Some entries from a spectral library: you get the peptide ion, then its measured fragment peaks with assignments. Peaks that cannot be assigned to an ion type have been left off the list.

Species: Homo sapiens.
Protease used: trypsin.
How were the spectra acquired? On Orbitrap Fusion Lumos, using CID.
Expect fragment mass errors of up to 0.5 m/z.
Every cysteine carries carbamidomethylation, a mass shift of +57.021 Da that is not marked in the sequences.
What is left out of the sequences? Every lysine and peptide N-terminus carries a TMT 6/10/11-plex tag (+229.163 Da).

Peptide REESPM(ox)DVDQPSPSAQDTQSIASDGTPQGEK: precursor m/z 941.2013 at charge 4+
376.3|126 [y1]
394.2|345 [y5^2]
545.7|112 [b7^2]
562.4|206 [y3]
574.3|49 [y9^2]
595.3|217 [b8^2]
652.9|368 [b9^2]
690.4|111 [y4]
716.9|925 [b10^2]
787.5|999 [y5]
788.5|115 [y5 M+1]
809.0|390 [b12^2]
927.7|115 [b15-H2O^2 or y7-H2O]
1000.7|128 [b16^2]
1058.0|69 [b17^2]
1060.7|58 [y8]
1147.6|83 [y9]
1172.7|123 [b19^2]
1200.7|87 [y10-H2O]
1207.1|175 [b20-H2O^2]
1216.2|109 [b20^2]
1218.7|61 [y10]
1220.6|52 [y22-H2O^2]
1263.7|55 [b21-H2O^2]
1272.7|297 [b21^2]
1308.3|282 [b22^2]
1351.6|52 [b23^2]
1409.2|207 [b24^2]
1437.8|55 [b25^2]
1479.2|110 [b26-H2O^2]
1488.3|856 [b26^2]
How sure: 99%

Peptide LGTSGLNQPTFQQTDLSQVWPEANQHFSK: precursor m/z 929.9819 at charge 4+
644.1|546 [y9^2]
645.3|59 [b5]
736.9|659 [y10^2]
758.5|90 [b6]
786.6|391 [y11^2]
850.7|225 [y12^2]
872.7|105 [b7]
894.3|436 [y13^2]
900.7|139 [b15-H2O^2 or y21-H2O^3]
906.8|340 [y21^3]
950.8|110 [y14^2]
966.5|84 [b16^2]
1000.6|439 [b8]
1001.6|175 [b8 M+1]
1008.3|179 [y15^2]
1058.8|291 [y16^2]
1123.3|999 [b19^2]
1187.0|81 [y18^2]
1198.7|67 [b10]
1345.8|96 [b11]
1346.7|54 [b11 M+1]
1359.5|105 [y21^2]
How sure: 99%

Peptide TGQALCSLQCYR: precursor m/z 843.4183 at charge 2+
331.2|336 [b1]
388.3|189 [b2]
481.2|197 [y3-NH3]
488.4|228 [a3]
498.2|196 [y3]
516.3|880 [b3]
517.3|336 [b3 M+1]
559.4|232 [a4]
587.4|817 [b4]
626.3|199 [y4]
672.5|188 [a5]
700.5|911 [b5]
739.4|202 [y5]
826.3|533 [y6]
860.5|340 [b6]
930.5|184 [b7-NH3]
947.5|311 [b7]
986.5|589 [y7]
1043.6|174 [b8-NH3]
1060.6|431 [b8]
1099.6|464 [y8]
1170.5|431 [y9]
1171.6|999 [b9-NH3]
1188.7|378 [b9]
1355.6|223 [y11]
1493.8|170 [b11-H2O]
1511.7|155 [b11]
How sure: 99%